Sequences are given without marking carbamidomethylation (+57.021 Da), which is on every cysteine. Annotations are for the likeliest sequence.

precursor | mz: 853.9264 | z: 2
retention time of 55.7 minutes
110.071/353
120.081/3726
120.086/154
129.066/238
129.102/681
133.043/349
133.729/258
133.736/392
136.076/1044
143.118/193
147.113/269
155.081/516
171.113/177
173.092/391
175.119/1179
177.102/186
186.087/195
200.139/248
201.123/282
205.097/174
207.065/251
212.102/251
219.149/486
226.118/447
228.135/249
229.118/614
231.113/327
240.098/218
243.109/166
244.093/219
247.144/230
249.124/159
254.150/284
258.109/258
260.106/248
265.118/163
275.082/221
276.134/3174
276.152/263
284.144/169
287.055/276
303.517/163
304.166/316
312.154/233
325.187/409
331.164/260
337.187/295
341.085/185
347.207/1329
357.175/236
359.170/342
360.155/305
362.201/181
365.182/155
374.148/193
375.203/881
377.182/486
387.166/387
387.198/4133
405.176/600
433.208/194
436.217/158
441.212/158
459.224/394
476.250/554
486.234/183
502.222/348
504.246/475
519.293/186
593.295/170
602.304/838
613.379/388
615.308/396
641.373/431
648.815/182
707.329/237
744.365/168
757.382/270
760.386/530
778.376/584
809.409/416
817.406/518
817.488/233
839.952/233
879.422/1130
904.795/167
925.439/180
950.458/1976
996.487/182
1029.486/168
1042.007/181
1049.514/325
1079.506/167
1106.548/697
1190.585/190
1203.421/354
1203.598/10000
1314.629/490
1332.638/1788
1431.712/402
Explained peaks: 175.119 (y_1+ +R); 387.198 (y_3+ +PD); 502.222 (y_4+ +D); 615.308 (y_5+ +L); 778.376 (y_6+ +Y); 879.422 (y_7+ +T); 950.458 (y_8+ +A); 1106.548 (y_10+ +GV); 1203.598 (y_11+ +P); 602.304 (y_11++); 1332.638 (y_12+ +E); 1431.712 (y_13+ +V); 129.066 (b_2+ +AG); 276.134 (b_3+ +F); 375.203 (b_4+ +V); 504.246 (b_5+ +E); 757.382 (b_8+ +PGV); 593.295 (y_11-H2O++); 1314.629 (y_12-H2O+); 486.234 (b_5-H2O+); 347.207 (a_4+); 476.250 (a_5+); 143.118 (int(VA-CO)); 155.081 (int(PG)); 171.113 (int(VA)); 173.092 (int(AT)); 177.102 (int(GF-CO)); 201.123 (int(VE-CO)); 205.097 (int(GF)); 219.149 (int(FV-CO)); 228.135 (int(GVA)); 229.118 (int(VE)); 247.144 (int(FV)); 254.150 (int(PGV)); 265.118 (int(TY)); 304.166 (int(GFV)); 325.187 (int(PGVA)); 433.208 (int(GFVE)); 120.081 (imm. F); 136.076 (imm. Y)
Peptide: AGFVEPGVATYLDPDR - confident, 99%
Mods: none
Chemical formula: C77H115N19O25
Calculated mass: 1705.8312 Da
Mass error: +4.2 ppm
Bond coverage: 12 of 15
Measured neutral mass: 1705.838 Da
Residues the ladder does not order: A1-G2, G7-V8, P14-D15

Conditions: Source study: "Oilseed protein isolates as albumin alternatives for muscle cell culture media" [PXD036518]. Sample conditions: organism: Brassica napus; material: rapeseed protein isolate; extract: alkaline extraction, acid precipitation, soluble at pH 7.2, ultrafiltration 3 kDa. Peptides were produced with trypsin as the protease. The fragmentation method was HCD, and the measurements were made on Orbitrap Exploris 480.